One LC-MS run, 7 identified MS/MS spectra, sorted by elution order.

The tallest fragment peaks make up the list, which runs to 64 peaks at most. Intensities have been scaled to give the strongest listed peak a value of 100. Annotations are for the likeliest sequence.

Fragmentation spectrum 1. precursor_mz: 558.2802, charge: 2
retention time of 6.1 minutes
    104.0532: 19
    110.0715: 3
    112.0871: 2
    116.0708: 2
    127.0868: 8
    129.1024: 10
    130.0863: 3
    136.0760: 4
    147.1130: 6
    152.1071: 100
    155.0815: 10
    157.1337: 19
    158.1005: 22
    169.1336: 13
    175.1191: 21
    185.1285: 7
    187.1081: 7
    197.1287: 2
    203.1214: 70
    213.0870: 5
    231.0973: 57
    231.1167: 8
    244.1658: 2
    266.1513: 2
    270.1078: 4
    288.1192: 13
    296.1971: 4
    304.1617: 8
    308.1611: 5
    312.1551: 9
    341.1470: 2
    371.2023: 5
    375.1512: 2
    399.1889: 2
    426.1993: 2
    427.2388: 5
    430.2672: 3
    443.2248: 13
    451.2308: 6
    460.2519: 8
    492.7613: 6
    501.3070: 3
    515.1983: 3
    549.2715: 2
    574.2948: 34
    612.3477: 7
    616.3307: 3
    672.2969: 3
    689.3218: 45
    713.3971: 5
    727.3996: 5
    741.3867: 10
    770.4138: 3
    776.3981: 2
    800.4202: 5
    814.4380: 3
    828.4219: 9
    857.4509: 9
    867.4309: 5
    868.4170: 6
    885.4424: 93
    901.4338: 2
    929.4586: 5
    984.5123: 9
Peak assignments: 104.0532 immonium M, 112.0871 immonium R-NH3, 175.1191 y_1+, 203.1214 a_2+, 231.1167 b_2+, 296.1971 int VK[+68.0262], 304.1617 y_2+, 312.1551 int K[+68.0262]D, 426.1993 int K[+68.0262]DN, 427.2388 b_3+, 443.2248 y_7++, 460.2519 y_4+, 492.7613 y_8++, 549.2715 parent-H2O++, 574.2948 y_5+, 672.2969 y_6-NH3+, 689.3218 y_6+, 867.4309 y_7-H2O+, 868.4170 y_7-NH3+, 885.4424 y_7+, 984.5123 y_8+
Peptide matches:
1. MVK[+68.0262]DNGVER (99%)
Calculated monoisotopic mass: 1114.5441 Da
Bond coverage: 7 of 8
Protein: Chromosome partition protein MukB (mukB, Q8XDG0)
Protein's organism: Escherichia coli
Observed mass: 1114.546 Da

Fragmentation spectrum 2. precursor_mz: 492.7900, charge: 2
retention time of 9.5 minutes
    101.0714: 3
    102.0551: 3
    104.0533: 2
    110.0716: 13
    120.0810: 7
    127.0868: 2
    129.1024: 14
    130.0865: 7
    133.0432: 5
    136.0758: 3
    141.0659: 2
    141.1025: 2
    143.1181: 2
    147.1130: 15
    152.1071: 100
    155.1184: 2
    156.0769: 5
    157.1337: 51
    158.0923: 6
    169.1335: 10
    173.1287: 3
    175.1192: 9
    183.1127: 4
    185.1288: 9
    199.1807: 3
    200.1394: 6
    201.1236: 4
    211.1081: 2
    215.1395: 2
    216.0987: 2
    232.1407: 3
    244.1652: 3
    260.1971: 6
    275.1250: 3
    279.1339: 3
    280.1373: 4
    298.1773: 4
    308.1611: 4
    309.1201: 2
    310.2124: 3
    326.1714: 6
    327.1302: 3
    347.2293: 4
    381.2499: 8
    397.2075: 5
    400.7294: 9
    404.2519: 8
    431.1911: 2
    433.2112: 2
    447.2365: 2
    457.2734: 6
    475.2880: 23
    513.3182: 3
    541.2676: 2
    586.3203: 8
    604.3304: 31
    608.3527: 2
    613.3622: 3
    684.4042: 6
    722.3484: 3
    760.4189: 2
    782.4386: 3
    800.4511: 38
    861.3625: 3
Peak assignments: 102.0551 immonium E, 129.1024 y_1-H2O+, 130.0865 y_1-NH3+, 147.1130 y_1+, 157.1337 a_2+, 173.1287 int SL-CO, 183.1127 int SL-H2O, 185.1288 b_2+, 201.1236 int SL, 216.0987 int AGS, 260.1971 y_2+, 298.1773 int K[+68.0262]E-CO, 308.1611 int K[+68.0262]E-H2O, 310.2124 int LK[+68.0262], 326.1714 int K[+68.0262]E, 347.2293 y_3+, 381.2499 b_3+, 397.2075 int K[+68.0262]EA, 400.7294 y_7++, 404.2519 y_4+, 457.2734 y_8++, 475.2880 y_5+, 586.3203 y_6-H2O+, 604.3304 y_6+, 782.4386 y_7-H2O+, 800.4511 y_7+
Peptide matches:
1. ALK[+68.0262]EAGSLK (99%)
Calculated monoisotopic mass: 983.5651 Da
Bond coverage: 8 of 8
Protein: Alpha-ketoglutarate permease (kgtP, P0AEX3)
Protein's organism: Escherichia coli
Observed mass: 983.565 Da

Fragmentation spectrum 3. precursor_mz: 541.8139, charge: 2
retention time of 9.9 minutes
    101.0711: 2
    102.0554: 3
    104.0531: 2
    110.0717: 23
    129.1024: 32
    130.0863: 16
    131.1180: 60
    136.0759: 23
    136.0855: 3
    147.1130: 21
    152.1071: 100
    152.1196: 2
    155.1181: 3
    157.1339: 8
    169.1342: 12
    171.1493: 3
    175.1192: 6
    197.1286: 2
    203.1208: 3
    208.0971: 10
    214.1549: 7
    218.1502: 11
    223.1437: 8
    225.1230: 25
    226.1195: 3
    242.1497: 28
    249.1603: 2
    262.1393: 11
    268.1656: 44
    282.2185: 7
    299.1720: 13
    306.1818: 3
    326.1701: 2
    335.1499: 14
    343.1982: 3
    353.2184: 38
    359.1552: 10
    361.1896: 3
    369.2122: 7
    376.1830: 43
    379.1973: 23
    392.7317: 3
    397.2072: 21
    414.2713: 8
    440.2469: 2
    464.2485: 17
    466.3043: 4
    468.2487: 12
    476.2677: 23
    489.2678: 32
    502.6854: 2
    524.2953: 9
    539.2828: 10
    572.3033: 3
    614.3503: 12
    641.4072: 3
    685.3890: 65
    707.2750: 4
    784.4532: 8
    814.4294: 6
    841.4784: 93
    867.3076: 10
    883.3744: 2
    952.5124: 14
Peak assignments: 101.0711 immonium Q, 129.1024 y_1-H2O+, 130.0863 y_1-NH3+, 147.1130 y_1+, 214.1549 a_2+, 225.1230 b_2-NH3+, 242.1497 b_2+, 262.1393 y_2+, 299.1720 b_3+, 343.1982 y_5++, 353.2184 int GVK[+68.0262], 359.1552 y_3-NH3+, 376.1830 y_3+, 392.7317 y_6++, 466.3043 int GVK[+68.0262]I, 476.2677 y_8-H2O++, 489.2678 y_4+, 539.2828 int K[+68.0262]IND, 685.3890 y_5+, 784.4532 y_6+, 841.4784 y_7+, 952.5124 y_8-NH3+
Peptide matches:
1. LQGVK[+68.0262]INDK (99%)
Calculated monoisotopic mass: 1081.6132 Da
Bond coverage: 7 of 8
Protein: DNA-directed RNA polymerase subunit beta' (rpoC, P0A8T8)
Protein's organism: Escherichia coli
Observed mass: 1081.613 Da

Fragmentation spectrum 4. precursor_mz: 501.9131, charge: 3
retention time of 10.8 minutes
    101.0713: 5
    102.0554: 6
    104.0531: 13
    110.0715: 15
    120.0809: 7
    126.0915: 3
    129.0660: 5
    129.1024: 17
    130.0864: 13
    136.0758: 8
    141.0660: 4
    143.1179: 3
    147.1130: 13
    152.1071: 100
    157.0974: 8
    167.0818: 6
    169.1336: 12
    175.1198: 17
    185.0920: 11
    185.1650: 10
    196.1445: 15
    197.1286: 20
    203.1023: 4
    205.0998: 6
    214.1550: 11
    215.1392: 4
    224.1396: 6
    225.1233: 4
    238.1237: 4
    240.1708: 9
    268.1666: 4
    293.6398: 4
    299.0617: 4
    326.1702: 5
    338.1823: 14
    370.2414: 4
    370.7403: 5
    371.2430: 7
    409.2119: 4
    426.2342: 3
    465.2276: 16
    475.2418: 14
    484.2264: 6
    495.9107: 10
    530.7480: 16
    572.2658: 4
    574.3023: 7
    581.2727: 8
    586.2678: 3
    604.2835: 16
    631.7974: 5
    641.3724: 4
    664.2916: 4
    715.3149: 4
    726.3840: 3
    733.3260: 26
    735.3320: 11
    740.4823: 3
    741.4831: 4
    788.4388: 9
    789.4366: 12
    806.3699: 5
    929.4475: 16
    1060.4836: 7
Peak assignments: 101.0713 a_1+, 102.0554 immonium E, 104.0531 immonium M, 110.0715 immonium H, 136.0758 immonium Y, 175.1198 y_1+, 185.0920 int TT-H2O, 197.1286 int LT-H2O, 203.1023 int TT, 214.1550 a_2+, 215.1392 int LT, 224.1396 b_2-H2O+, 225.1233 b_2-NH3+, 238.1237 y_3++, 293.6398 y_4-H2O++, 326.1702 b_3-NH3+, 338.1823 y_2+, 426.2342 b_4-H2O+, 465.2276 y_6++, 475.2418 y_3+, 495.9107 parent-H2O+++, 530.7480 y_7++, 572.2658 y_8-H2O++, 581.2727 y_8++, 586.2678 y_4-H2O+, 604.2835 y_4+, 631.7974 y_9++, 715.3149 y_5-H2O+, 733.3260 y_5+, 929.4475 y_6+, 1060.4836 y_7+
Peptide matches:
1. QLTTMK[+68.0262]EEHYR (99%)
Calculated monoisotopic mass: 1502.7188 Da
Bond coverage: 9 of 10
Protein: Glutamate synthase [NADPH] large chain (gltB, P09831)
Protein's organism: Escherichia coli
Observed mass: 1502.717 Da

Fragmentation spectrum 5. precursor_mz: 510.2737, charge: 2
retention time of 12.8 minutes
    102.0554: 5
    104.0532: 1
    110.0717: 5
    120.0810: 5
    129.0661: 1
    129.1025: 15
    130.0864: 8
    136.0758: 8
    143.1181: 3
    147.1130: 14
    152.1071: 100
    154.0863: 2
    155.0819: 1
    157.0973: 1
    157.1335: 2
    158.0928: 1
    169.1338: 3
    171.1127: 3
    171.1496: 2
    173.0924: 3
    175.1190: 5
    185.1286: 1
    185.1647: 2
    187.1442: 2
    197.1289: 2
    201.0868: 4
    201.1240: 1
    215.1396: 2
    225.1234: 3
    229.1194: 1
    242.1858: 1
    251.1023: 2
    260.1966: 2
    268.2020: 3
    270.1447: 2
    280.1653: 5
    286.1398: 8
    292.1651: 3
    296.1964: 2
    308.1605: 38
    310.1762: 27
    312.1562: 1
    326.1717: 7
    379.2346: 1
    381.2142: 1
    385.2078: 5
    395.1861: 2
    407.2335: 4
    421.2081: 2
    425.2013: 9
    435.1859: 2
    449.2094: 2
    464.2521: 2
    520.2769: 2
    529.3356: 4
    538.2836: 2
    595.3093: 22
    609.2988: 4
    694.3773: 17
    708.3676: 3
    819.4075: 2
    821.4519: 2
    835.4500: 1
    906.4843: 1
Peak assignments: 102.0554 a_1+, 129.1025 y_1-H2O+, 130.0864 y_1-NH3+, 136.0758 immonium Y, 143.1181 int GI-CO, 147.1130 y_1+, 157.0973 int VG, 171.1127 int GI, 201.1240 int ID-CO, 229.1194 int ID, 268.2020 int K[+68.0262]V-CO, 286.1398 int GID, 292.1651 y_2-H2O+, 296.1964 int K[+68.0262]V, 308.1605 b_2-H2O+, 310.1762 y_2+, 326.1717 b_2+, 385.2078 int VGID, 407.2335 b_3-H2O+, 425.2013 y_3+, 464.2521 b_4-H2O+, 520.2769 y_4-H2O+, 538.2836 y_4+, 595.3093 y_5+, 694.3773 y_6+
Peptide matches:
1. EK[+68.0262]VGIDYK (99%)
Calculated monoisotopic mass: 1018.5335 Da
Bond coverage: 6 of 7
Protein: Pyruvate kinase II (pykA, P21599)
Protein's organism: Escherichia coli
Observed mass: 1018.533 Da

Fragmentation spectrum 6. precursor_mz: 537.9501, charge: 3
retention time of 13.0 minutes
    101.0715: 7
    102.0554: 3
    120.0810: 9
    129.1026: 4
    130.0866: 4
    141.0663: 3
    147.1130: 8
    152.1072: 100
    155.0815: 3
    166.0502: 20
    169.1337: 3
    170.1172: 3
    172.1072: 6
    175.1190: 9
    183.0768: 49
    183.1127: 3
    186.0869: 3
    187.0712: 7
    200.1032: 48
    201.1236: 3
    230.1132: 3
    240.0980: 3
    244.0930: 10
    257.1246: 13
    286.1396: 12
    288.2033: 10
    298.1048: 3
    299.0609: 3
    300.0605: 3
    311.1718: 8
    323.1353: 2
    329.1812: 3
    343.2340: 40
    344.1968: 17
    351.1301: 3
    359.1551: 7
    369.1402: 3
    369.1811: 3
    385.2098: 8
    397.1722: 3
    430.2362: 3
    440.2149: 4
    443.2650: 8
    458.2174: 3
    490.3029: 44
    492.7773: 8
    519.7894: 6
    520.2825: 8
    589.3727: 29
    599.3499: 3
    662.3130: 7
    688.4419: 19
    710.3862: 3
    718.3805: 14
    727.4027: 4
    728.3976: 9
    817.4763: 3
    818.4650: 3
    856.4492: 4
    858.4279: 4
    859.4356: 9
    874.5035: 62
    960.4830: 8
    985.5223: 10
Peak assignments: 101.0715 immonium Q, 102.0554 immonium E, 175.1190 y_1+, 230.1132 b_2+, 288.2033 y_2+, 359.1551 b_3+, 440.2149 b_4-H2O+, 458.2174 b_4+, 599.3499 y_4+, 710.3862 y_5-NH3+, 727.4027 y_5+, 856.4492 y_6+
Peptide matches:
1. TQEVVAQEQK[+68.0262]DLR (90%)
Calculated monoisotopic mass: 1610.8264 Da
Bond coverage: 8 of 12
Protein: Chain length determinant protein (wzzB, P76372)
Protein's organism: Escherichia coli
Observed mass: 1610.828 Da

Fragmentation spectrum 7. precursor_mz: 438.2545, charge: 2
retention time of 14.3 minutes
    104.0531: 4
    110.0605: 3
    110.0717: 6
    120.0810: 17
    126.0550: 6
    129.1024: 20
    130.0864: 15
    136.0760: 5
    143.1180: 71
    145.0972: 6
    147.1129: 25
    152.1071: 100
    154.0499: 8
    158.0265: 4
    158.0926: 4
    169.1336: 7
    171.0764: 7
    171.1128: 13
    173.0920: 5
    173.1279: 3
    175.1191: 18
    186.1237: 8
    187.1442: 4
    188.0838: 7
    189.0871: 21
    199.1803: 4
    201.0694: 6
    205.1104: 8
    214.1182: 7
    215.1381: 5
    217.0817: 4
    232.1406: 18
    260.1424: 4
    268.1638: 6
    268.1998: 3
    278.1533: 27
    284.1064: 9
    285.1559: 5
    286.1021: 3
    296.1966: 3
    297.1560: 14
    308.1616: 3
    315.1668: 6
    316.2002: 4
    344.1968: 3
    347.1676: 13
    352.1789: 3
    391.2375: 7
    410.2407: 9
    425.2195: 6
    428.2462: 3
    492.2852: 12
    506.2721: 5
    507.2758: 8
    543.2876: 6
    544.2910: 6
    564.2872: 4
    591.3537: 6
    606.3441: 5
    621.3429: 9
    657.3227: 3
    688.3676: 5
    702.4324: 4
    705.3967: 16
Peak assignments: 104.0531 immonium M, 129.1024 y_1-H2O+, 130.0864 y_1-NH3+, 143.1180 a_2+, 147.1129 y_1+, 171.1128 b_2+, 260.1424 y_2-H2O+, 278.1533 y_2+, 285.1559 b_3+, 297.1560 int NVT-H2O, 315.1668 int NVT, 344.1968 y_6-H2O++, 391.2375 y_3+, 492.2852 y_4+, 591.3537 y_5+, 688.3676 y_6-NH3+, 705.3967 y_6+
Peptide matches:
1. GLNVTIMK (99%)
Calculated monoisotopic mass: 874.4946 Da
Bond coverage: 6 of 7
Protein: CTP synthase (pyrG, P0A7E7)
Protein's organism: Escherichia coli
Observed mass: 874.494 Da

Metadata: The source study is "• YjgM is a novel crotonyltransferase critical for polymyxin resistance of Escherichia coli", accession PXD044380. Biological source: Escherichia coli. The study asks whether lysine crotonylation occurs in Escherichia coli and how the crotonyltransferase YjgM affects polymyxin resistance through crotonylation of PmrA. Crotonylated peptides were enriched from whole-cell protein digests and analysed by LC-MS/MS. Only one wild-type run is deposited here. Whole-cell protein digested with trypsin; crotonyl-lysine peptides enriched with anti-crotonyl resin; nanoLC on a 15 cm C18 column with a 40 min gradient; NSI Q Exactive Plus MS/MS. The sample: material: whole-cell protein; genotype: wild type; extract: crotonyl-lysine peptide enrichment. Digestion of the proteins employed trypsin. Fragmentation = HCD.